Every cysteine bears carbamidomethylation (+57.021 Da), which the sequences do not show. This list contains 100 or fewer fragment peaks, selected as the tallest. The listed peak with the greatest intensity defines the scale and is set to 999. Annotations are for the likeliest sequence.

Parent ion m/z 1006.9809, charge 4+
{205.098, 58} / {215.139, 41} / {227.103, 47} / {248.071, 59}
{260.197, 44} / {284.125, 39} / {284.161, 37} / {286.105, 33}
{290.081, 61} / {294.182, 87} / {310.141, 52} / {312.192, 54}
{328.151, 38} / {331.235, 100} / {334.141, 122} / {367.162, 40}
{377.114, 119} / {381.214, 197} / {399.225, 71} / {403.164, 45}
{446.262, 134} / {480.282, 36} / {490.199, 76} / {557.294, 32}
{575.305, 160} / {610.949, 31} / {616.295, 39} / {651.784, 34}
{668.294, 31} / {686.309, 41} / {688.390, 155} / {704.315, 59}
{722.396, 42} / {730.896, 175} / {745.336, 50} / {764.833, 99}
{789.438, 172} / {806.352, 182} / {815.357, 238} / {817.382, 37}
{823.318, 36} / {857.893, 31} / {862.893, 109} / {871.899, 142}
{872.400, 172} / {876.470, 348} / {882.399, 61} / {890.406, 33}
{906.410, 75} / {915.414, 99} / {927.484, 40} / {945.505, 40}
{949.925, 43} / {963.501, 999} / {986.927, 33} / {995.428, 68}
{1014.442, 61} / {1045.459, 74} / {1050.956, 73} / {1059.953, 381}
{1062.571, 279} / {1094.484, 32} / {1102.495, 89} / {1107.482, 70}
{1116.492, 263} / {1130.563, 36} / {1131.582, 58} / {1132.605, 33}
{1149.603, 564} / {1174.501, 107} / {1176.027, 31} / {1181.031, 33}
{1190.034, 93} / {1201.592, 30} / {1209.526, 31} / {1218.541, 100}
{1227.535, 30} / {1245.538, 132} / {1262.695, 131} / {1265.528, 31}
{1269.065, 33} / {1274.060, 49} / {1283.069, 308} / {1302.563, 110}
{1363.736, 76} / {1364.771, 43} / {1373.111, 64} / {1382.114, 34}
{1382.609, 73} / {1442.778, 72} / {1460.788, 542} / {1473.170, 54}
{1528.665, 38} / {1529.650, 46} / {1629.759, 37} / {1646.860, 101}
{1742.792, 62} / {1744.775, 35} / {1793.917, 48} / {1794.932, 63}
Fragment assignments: 260.197 -> y(2), 331.235 -> y(3), 446.262 -> y(4), 575.305 -> y(5), 688.390 -> y(6), 789.438 -> y(7), 876.470 -> y(8), 963.501 -> y(9), 1062.571 -> y(10), 1149.603 -> y(11), 1262.695 -> y(12), 1363.736 -> y(13), 1460.788 -> y(14), 730.896 -> y(14)++, 1646.860 -> y(16), 1793.917 -> y(17), 616.295 -> b(6), 745.336 -> b(7), 882.399 -> b(8), 1045.459 -> b(9), 1174.501 -> b(10), 1245.538 -> b(11), 1302.563 -> b(12), 651.784 -> b(12)++, 1528.665 -> b(14), 764.833 -> b(14)++, 815.357 -> b(15)++, 1742.792 -> b(16), 871.899 -> b(16)++, 915.414 -> b(17)++, 995.428 -> b(18)++, 1059.953 -> b(19)++, 1116.492 -> b(20)++, 1190.034 -> b(21)++, 1218.541 -> b(22)++, 1283.069 -> b(23)++, 1382.114 -> b(25)++, 557.294 -> y(5)-H2O, 1131.582 -> y(11)-H2O, 1442.778 -> y(14)-H2O, 1227.535 -> b(11)-H2O, 806.352 -> b(15)-H2O++, 862.893 -> b(16)-H2O++, 906.410 -> b(17)-H2O++, 986.927 -> b(18)-NH3++, 1050.956 -> b(19)-H2O++, 1107.482 -> b(20)-H2O++, 1181.031 -> b(21)-H2O++, 1209.526 -> b(22)-H2O++, 1274.060 -> b(23)-H2O++, 1373.111 -> b(25)-H2O++, 1473.170 -> b(27)-H2O++, 205.098 -> FG internal, 215.139 -> TI internal, 227.103 -> PE internal, 248.071 -> SC internal, 284.125 -> GPE internal, 290.081 -> CE internal, 294.182 -> PTL-H2O internal, 310.141 -> PET-H2O internal, 312.192 -> PTL internal, 328.151 -> PET internal, 334.141 -> FGE internal, 377.114 -> SCE internal, 399.225 -> PTLS internal, 403.164 -> CEI internal, 490.199 -> ISCE internal, 872.400 -> b(16)++ isotope, 1382.609 -> b(25)++ isotope, 1794.932 -> y(17) isotope
Putative peptide: TDDKGVEHYEAGPETISCEIFGEPTLSVSSTLEDALK
Confidence: 99%
PTMs: only the fixed ones | Calculated mass: 4023.8783 Da | Precursor error: +4.0 ppm | Cleavages seen: 29 of 36 | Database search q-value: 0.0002 | Observed mass: 4023.894 Da

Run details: The sample originates from Galleria mellonella. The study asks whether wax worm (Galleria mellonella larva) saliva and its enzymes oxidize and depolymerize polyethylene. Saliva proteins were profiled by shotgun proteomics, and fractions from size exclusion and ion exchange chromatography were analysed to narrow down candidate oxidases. Recorded for this sample: material: saliva; time: larva; medium: beeswax. Proteolysis was carried out with trypsin. Acquired on Q Exactive HF.